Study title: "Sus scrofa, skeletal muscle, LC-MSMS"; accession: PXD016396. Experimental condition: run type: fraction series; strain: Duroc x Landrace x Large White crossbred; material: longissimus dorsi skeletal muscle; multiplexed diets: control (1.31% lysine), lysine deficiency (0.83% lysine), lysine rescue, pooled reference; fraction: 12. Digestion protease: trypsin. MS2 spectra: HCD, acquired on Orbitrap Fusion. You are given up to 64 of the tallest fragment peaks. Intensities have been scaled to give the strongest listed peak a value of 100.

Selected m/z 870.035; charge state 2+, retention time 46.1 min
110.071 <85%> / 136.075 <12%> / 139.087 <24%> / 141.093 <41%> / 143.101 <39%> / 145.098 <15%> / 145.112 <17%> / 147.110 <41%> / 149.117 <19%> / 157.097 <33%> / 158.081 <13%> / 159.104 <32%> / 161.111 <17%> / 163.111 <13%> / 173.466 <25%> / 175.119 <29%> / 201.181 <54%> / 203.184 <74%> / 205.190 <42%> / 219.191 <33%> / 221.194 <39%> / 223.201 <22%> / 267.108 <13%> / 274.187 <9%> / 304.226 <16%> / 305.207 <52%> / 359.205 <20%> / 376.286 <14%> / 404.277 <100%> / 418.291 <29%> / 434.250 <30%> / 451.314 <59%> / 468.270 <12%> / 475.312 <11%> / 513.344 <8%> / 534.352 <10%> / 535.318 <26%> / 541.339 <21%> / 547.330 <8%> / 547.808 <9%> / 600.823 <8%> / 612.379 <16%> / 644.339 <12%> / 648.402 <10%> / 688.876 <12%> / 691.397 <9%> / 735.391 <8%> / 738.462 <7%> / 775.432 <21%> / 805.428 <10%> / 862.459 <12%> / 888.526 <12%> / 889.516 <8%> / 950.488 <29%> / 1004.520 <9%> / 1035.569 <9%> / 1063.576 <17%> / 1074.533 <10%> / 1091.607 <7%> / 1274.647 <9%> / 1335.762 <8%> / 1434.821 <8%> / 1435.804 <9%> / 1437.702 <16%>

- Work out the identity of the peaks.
  404.277 → b1
110.071 → Imm-H
451.314 → y1
541.339 → b2
775.432 → b4
612.379 → b3
376.286 → a1
136.075 → Imm-Y
888.526 → b5
1335.762 → y9
513.344 → a2
738.462 → y4

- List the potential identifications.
  - [iTRAQ8plex]-VHAYIISSLK[iTRAQ8plex]: very high, 99%

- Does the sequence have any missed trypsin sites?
  No, none.

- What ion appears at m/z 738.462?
  m/z 738.462 represents y4, namely the last 4 residues (SSLK), charge 1+.